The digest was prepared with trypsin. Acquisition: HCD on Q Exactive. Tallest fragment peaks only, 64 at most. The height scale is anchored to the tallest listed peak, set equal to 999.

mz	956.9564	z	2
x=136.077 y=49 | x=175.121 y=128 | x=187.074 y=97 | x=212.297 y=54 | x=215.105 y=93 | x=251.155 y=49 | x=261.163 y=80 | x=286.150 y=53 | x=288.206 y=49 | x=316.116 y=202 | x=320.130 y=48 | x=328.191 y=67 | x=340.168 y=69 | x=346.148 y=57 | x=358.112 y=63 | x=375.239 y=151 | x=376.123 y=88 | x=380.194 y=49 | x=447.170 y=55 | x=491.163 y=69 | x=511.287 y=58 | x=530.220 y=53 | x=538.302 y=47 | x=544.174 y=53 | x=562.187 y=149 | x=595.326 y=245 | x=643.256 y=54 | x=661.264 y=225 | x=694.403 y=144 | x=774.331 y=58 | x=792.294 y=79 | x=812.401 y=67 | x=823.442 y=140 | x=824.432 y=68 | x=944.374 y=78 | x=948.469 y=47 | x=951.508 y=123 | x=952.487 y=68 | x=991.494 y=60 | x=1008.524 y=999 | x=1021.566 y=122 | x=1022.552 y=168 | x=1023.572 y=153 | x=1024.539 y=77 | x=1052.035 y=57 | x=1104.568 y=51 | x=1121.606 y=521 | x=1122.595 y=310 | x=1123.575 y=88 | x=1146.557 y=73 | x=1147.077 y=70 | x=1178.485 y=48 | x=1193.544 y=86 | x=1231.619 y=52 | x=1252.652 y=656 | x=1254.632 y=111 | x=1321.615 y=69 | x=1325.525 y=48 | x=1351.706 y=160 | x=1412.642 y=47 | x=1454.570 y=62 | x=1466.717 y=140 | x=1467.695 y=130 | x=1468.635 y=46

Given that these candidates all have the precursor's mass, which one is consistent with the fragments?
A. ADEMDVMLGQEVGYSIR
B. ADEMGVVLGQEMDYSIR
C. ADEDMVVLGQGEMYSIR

Best fit: A
The b and y ion matches total 15 for A, 7 for B and 9 for C.

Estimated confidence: almost certain
Ions assigned:
136.077  Imm-Y
175.121  y1
187.074  b2
215.105  int. DV
288.206  y2
316.116  b3
346.148  int. MDV
358.112  int. DEM-H2O
375.239  y3
376.123  int. DEM
538.302  y4
544.174  b5-H2O
562.187  b5
595.326  y5
661.264  b6
694.403  y6
792.294  b7
823.442  y7
951.508  y8
991.494  y9-NH3
1008.524  y9
1104.568  y10-NH3
1121.606  y10
1252.652  y11
1351.706  y12